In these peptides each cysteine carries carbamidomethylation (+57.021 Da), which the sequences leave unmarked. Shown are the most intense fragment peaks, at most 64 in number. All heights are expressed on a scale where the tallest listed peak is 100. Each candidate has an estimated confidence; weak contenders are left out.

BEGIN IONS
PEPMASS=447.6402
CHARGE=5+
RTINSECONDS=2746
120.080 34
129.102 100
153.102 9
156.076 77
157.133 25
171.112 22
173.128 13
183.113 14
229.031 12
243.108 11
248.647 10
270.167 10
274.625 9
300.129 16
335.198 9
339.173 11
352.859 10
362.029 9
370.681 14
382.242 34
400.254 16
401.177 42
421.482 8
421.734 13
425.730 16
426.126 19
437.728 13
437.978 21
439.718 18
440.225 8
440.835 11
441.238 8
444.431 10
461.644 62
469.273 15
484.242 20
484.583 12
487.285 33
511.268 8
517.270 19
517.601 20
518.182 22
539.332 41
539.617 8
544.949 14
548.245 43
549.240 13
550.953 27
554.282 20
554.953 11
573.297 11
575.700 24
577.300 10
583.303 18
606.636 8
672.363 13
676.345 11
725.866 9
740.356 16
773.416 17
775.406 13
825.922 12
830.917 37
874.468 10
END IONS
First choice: KAISSPTVSRLTDTTKFTGSH, near certain, 99%
Mods: none
Chemical formula: C96H160N28O33
Mass error: -2.5 ppm
Matched intensity: 41%
Bond coverage: 12 of 20
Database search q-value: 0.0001
Observed mass: 2233.165 Da
Order not fixed by the main ion series: K1-S4, S9-D13
Identified fragments:
* 120.080 = F immonium
* 156.076 = y1+
* 183.113 = b2-NH3+
* 243.108 = y2+
* 274.625 = y5++
* 300.129 = y3+
* 382.242 = b4-H2O+
* 400.254 = b4+
* 401.177 = y4+
* 439.718 = y8++
* 469.273 = b5-H2O+
* 484.242 = y13+++
* 487.285 = b5+
* 517.270 = y14+++
* 517.601 = y14+++ M+1
* 548.245 = y5+
* 550.953 = y15+++
* 583.303 = y16+++
* 676.345 = y6+
* 725.866 = y13++
* 775.406 = y14++
* 825.922 = y15++

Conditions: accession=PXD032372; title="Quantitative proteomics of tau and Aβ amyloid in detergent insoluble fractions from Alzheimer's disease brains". The biological source of the sample is Homo sapiens. Conditions of this sample: material: frontal cortex; clinical group: Alzheimer's disease. The peptides come from proteins digested with Lys-N. Instrument: Orbitrap Eclipse (fragmentation by HCD).